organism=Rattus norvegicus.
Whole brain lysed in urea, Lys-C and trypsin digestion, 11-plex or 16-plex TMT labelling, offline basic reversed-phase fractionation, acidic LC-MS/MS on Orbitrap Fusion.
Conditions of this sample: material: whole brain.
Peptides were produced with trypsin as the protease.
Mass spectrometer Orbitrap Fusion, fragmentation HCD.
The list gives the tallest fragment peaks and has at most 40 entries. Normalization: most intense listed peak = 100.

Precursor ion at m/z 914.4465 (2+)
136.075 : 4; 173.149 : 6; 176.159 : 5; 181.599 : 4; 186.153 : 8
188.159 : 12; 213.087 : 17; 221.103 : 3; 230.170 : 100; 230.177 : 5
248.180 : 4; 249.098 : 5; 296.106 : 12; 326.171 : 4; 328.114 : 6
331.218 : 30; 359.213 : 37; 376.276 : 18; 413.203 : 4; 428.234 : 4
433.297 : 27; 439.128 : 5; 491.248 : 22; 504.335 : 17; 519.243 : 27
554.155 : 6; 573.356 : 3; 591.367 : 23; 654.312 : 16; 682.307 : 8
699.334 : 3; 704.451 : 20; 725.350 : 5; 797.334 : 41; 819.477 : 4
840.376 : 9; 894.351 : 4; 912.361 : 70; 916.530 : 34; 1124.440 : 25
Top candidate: [TMT6plex]-EC[Carbamidomethyl]YDDPDISAGK[TMT6plex] (0.99)
PTMs: a TMT 6/10/11-plex tag on the N-terminus, carbamidomethylation on C2 and a TMT 6/10/11-plex tag on K12 | Elemental formula: C72[13C]8H124N16[15N]2O28S | Calculated mass: 1826.8762 Da | Share of listed intensity explained: 87% | Bonds covered: 11 of 11 | Source protein: Ubiquitin carboxyl-terminal hydrolase CYLD (Cyld, Q66H62) | Position in protein: 798-809 | Measured neutral mass: 1826.878 Da | Order taken from the database: none
Peaks accounted for:
136.075 : 4 [immonium Y]; 173.149 : 6 [n/a]; 176.159 : 5 [n/a]; 181.599 : 4 [n/a]; 186.153 : 8 [n/a]
188.159 : 12 [n/a]; 213.087 : 17 [int(DP)]; 221.103 : 3 [n/a]; 230.170 : 100 [whole tag]; 230.177 : 5 [n/a]
248.180 : 4 [n/a]; 249.098 : 5 [n/a]; 296.106 : 12 [n/a]; 326.171 : 4 [int(PDI)]; 328.114 : 6 [int(DDP)]
331.218 : 30 [a1]; 359.213 : 37 [b1]; 376.276 : 18 [y1]; 413.203 : 4 [int(PDIS)]; 428.234 : 4 [n/a]
433.297 : 27 [y2]; 439.128 : 5 [int(C[Carbamidomethyl]YD)]; 491.248 : 22 [a2]; 504.335 : 17 [y3]; 519.243 : 27 [b2]
554.155 : 6 [int(C[Carbamidomethyl]YDD)]; 573.356 : 3 [y4-H2O]; 591.367 : 23 [y4]; 654.312 : 16 [a3]; 682.307 : 8 [b3]
699.334 : 3 [n/a]; 704.451 : 20 [y5]; 725.350 : 5 [n/a]; 797.334 : 41 [b4]; 819.477 : 4 [y6]
840.376 : 9 [n/a]; 894.351 : 4 [b5-H2O]; 912.361 : 70 [b5]; 916.530 : 34 [y7]; 1124.440 : 25 [b7]